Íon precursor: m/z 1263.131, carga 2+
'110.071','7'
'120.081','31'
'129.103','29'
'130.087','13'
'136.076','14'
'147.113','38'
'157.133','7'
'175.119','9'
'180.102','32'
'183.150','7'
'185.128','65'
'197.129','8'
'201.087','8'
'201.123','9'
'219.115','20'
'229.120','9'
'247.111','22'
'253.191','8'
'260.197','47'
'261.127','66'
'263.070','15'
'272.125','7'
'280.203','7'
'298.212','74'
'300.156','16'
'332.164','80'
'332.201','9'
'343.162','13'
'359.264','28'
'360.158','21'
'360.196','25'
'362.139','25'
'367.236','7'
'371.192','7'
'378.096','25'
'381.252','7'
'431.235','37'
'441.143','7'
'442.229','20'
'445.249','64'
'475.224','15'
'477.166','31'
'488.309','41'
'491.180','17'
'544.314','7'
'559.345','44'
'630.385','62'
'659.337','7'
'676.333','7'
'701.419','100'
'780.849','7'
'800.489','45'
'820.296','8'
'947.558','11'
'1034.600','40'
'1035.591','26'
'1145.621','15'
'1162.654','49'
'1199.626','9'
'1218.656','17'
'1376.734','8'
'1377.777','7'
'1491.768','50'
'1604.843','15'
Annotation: y7 = 701.419 | internal AIM(ox) = 332.164 | b3 = 298.212 | internal IM(ox) = 261.127 | b2 = 185.128 | b4 = 445.249 | y6 = 630.385 | y14 = 1491.768 | y11 = 1162.654 | y2 = 260.197 | y8 = 800.489 | y5 = 559.345 | y4 = 488.309 | y10 = 1034.600 | y1 = 147.113 | internal AIM(ox)V = 431.235 | internal M(ox)VDD = 477.166 | Imm-F = 120.081 | y1-H2O = 129.103 | y3 = 359.264 | internal M(ox)VD = 362.139 | internal IM(ox)V = 360.196 | internal DDM(ox) = 378.096 | internal M(ox)V = 247.111 | internal M(ox)V-CO = 219.115 | internal DDM(ox)I = 491.180 | internal AEV = 300.156 | y11-NH3 = 1145.621 | internal DM(ox) = 263.070 | internal IM(ox)VD = 475.224 | y15 = 1604.843 | internal DVQ = 343.162 | y1-NH3 = 130.087 | y9 = 947.558 | internal ID-CO = 201.123 | internal ID = 229.120 | y13 = 1376.734 | internal AE = 201.087 | internal AAE = 272.125 | b6 = 659.337 | b5 = 544.314 | internal AAEV = 371.192 | b4-CH4SO = 381.252 | a2 = 157.133 | b3-H2O = 280.203
ID: IAIM(ox)VDDM(ox)IDDVQSFVAAAEVLK [confident]
Modified residues: oxidation on M4 and oxidation on M8
Elemental formula: C110H181N25O38S2
Calculated mass: 2524.2441 Da
Intensity explained: 85%
Backbone bonds with an ion: 19 of 22
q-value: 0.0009
Neutral mass: 2524.247 Da
Order not fixed by the main ion series: I1-A2, D7-M8, D11-V12

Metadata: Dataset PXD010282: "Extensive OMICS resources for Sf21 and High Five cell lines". Species in the dataset: Spodoptera frugiperda and Trichoplusia ni. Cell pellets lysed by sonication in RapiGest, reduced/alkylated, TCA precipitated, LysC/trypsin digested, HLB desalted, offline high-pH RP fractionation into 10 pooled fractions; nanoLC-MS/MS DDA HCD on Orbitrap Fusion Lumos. Experimental condition: strain: Sf21; material: cells; extract: tryptic peptides, high pH reversed-phase prefractionated; method: MaxQuant Andromeda peak list, HCD FTMS. Digest: trypsin. These are deconvoluted peaks, so an ion of higher charge, the precursor included, can appear at its 1+ m/z.